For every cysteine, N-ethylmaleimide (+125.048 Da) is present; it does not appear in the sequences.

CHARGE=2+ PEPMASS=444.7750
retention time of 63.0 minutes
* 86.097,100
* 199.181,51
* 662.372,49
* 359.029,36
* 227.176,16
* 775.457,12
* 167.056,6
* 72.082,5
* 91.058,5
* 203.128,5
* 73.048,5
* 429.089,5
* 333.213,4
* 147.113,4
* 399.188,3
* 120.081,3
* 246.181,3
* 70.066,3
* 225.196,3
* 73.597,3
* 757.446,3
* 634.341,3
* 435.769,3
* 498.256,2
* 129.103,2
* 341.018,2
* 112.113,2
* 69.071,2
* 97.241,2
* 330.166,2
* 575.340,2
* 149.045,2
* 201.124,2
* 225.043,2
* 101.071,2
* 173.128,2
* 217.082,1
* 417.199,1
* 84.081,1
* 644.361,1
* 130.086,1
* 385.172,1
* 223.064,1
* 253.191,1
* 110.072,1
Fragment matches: 147.113: y1, 246.181: y2, 333.213: y3, 575.340: y5, 662.372: y6, 775.457: y7, 227.176: b2, 129.103: y1-H2O, 130.086: y1-NH3, 644.361: y6-H2O, 757.446: y7-H2O, 199.181: a2, 435.769: precursor-H2O++, 173.128: int. LS-CO, 201.124: int. LS, 217.082: int. SE, 330.166: int. LSE, 417.199: int. SELS, 72.082: V immonium, 84.081: K-NH3 immonium, 86.097: L/I immonium
Rank 1: ILSELSVK
Confidence: 98%
Modifications: none | Precursor mass error: +3.0 ppm | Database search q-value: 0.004 | Measured neutral mass: 887.535 Da

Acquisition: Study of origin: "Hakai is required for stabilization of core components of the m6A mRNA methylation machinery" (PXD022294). Taxon: Drosophila melanogaster. Enzyme used for proteolysis: trypsin. The spectra come from Q Exactive Plus, and fragmentation was by HCD.